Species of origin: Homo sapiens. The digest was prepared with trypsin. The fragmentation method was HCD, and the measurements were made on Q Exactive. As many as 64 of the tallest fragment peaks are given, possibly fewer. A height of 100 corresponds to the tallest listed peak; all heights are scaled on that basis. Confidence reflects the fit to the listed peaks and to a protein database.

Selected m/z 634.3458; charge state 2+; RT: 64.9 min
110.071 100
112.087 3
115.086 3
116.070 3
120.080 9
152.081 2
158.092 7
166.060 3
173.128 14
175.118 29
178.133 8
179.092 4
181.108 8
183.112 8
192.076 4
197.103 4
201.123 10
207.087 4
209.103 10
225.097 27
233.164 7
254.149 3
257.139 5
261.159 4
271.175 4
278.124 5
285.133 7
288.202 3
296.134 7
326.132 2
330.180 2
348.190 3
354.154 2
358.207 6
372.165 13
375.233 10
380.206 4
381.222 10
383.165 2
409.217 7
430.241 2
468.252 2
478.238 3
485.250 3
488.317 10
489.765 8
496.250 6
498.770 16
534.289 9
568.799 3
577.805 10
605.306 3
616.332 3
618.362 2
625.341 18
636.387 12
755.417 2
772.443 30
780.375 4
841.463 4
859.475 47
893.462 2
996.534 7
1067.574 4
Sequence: LSAHSHFISLR
How sure: 99%
Alternative assignments: -
Theoretical neutral mass: 1266.6833 Da | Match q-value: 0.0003 | Protein: AT-rich interactive domain-containing protein 2 (ARID2, Q68CP9) | Protein positions: 318-328 | Cleavage: one end was not made by the enzyme | Order taken from the database: H6-F7
Ions assigned:
175.118,y1
288.202,y2
375.233,y3
488.317,y4
772.443,y6
859.475,y7
430.241,y7^2
996.534,y8
498.770,y8^2
1067.574,y9
534.289,y9^2
577.805,y10^2
201.123,b2
409.217,b4
496.250,b5
780.375,b7
893.462,b8
158.092,y1-17
271.175,y2-17
358.207,y3-17
618.362,y5-17
755.417,y6-17
841.463,y7-18
489.765,y8-18^2
568.799,y10-18^2
183.112,b2-18
254.149,b3-18
478.238,b5-18
173.128,a2
381.222,a4
468.252,a5
625.341,precursor-18^2
181.108,internal AH-28
197.103,internal HS-28
207.087,internal HS-18
209.103,internal AH
225.097,internal HS
233.164,internal FI-28
257.139,internal HF-28
261.159,internal FI
278.124,internal SAH-18
285.133,internal HF
296.134,internal SAH
330.180,internal FIS-18
348.190,internal FIS
354.154,internal SHF-18
372.165,internal SHF
383.165,internal SAHS
485.250,internal SHFI
110.071,H immonium
112.087,R-17 immonium
120.080,F immonium